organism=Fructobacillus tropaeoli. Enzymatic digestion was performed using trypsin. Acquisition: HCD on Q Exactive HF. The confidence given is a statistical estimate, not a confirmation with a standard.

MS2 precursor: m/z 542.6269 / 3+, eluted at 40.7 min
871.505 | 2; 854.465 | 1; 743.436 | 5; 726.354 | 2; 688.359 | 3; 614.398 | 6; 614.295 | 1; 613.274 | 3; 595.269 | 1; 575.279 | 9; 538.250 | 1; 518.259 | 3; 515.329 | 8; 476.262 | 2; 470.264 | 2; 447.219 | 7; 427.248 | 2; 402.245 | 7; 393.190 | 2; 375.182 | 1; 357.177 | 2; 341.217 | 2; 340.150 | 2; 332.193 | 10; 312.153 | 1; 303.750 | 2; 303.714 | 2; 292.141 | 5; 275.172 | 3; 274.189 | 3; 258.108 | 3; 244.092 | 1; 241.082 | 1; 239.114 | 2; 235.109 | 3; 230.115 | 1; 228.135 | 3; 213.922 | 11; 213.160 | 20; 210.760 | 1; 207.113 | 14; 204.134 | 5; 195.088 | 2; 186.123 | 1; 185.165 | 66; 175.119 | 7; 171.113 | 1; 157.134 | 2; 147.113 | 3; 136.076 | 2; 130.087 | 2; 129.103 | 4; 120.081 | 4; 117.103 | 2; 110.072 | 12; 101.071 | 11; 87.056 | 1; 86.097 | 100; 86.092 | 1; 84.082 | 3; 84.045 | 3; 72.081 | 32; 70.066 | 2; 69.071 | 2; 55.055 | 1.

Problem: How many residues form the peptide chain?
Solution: The peptide has 17 residues.

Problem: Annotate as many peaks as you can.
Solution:
- imm. L/I, 86.097
- a2, 185.165
- imm. V, 72.081
- b2, 213.160
- imm. H, 110.072
- y4, 332.193
- y7, 575.279
- y5, 447.219
- y2, 204.134
- internal PGH, 292.141
- y1-H2O, 129.103
- internal PGHTYG, 613.274
- y1, 147.113
- y6, 518.259
- y8, 688.359
- imm. K-NH3, 84.082
- y3, 275.172
- imm. P, 70.066
- internal HT, 239.114
- internal PGHT, 393.190
- internal GIIG, 341.217
- internal IGAN[+0.9840], 357.177
- y1-NH3, 130.087
- internal GH, 195.088
- imm. Y, 136.076
- y2-H2O, 186.123
- internal GAN[+0.9840], 244.092
- internal GI, 171.113

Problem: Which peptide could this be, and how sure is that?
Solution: LVPGHTYGIIGAN[+0.9840]GAGK
Match confidence: almost certain

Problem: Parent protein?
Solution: ABC transporter ATP-binding protein (FTRO_0020810, A0A3F3GZG7), residues 24 to 40.